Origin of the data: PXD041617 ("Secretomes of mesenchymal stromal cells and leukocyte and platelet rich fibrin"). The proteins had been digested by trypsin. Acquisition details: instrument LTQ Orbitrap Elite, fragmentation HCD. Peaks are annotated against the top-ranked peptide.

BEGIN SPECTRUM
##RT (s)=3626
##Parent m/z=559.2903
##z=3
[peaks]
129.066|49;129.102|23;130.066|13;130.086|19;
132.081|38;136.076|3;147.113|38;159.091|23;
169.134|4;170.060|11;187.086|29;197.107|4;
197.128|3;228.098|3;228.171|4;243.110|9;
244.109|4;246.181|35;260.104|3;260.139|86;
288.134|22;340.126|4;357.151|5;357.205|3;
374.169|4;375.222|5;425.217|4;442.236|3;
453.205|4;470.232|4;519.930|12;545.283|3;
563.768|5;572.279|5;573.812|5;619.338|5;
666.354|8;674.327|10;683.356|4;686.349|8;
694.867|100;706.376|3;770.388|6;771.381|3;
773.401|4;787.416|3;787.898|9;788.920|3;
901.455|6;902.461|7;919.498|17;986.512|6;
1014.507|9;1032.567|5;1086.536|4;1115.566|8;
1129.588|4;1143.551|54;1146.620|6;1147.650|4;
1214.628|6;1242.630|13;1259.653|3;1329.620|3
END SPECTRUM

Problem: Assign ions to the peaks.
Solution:
y1 +K	147.113
y2 +V	246.181
y3 +E	375.222
y5 +PF	619.338
y6 +S	706.376
y8 +GR	919.498
y9 +I	1032.567
y10 +N	1146.620
y10++	573.812
y12++ +GQ	666.354
y13++ +G	694.867
y14++ +W	787.898
b2 +TW	288.134
y1-H2O	129.102
y1-NH3	130.086
y2-H2O	228.171
y8-NH3	902.461
y10-NH3	1129.588
y13-NH3++	686.349
a2	260.139
internal-QN	243.110
internal-WG	244.109
internal-GGQN	357.151
internal-PFE	374.169
imm. W	159.091

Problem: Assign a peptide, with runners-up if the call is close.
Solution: {"TWGGQNIGRSPFEVK": "near certain"}

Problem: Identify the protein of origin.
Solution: Filamin-A (FLNA, P21333), residues 555 to 569.

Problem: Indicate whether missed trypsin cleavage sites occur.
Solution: 1 left uncut: after R9.